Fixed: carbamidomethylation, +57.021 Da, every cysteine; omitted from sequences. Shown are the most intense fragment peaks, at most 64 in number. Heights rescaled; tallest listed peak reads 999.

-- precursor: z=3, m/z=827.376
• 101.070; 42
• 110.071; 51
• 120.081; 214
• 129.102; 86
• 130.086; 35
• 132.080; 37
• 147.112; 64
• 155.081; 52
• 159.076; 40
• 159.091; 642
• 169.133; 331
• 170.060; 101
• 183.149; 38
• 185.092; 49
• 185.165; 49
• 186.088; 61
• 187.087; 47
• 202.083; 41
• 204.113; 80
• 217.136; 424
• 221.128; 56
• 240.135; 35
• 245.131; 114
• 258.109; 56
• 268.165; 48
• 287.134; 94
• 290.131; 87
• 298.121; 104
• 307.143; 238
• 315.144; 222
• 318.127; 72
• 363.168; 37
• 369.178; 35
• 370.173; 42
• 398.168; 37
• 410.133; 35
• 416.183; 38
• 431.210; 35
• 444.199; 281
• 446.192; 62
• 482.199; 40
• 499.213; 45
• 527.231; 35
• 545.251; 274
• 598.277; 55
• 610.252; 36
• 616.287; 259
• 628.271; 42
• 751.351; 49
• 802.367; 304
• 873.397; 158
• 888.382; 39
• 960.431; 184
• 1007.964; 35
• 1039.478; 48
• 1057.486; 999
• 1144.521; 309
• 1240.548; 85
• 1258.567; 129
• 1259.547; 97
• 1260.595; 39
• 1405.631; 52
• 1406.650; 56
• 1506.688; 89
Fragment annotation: y1 = 147.112; y2 = 307.143; y3 = 444.199; y4 = 545.251; y5 = 616.287; y6 = 802.367; y7 = 873.397; y8 = 960.431; y9 = 1057.486; y10 = 1144.521; y11 = 1258.567; y12 = 1405.631; y13 = 1506.688; b2 = 245.131; b3 = 431.210; y1-H2O = 129.102; y1-NH3 = 130.086; y5-H2O = 598.277; y9-H2O = 1039.478; y11-H2O = 1240.548; a2 = 217.136; internal-TG = 159.076; internal-SP = 185.092; internal-GQ = 186.088; internal-NS = 202.083; internal-QE = 258.109; internal-TGQ = 287.134; internal-MW-CO = 290.131; internal-WQ = 315.144; internal-MW = 318.127; internal-TFN = 363.168; imm Q = 101.070; imm H = 110.071; imm F = 120.081; imm W = 159.091
Proposed peptides:
1. IMWQETGQTFNSPSAWATHCK - almost certain, 99%
Theoretical neutral mass: 2479.1049 Da | Cleavages seen: 15 of 20 | Observed mass: 2479.106 Da | Stretches of unproven order: I1-M2, Q4-Q8

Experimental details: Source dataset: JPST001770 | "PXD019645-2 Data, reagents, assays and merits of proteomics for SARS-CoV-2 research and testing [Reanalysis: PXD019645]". Proteolytic enzyme: trypsin. The peptides were measured on Orbitrap Fusion Lumos.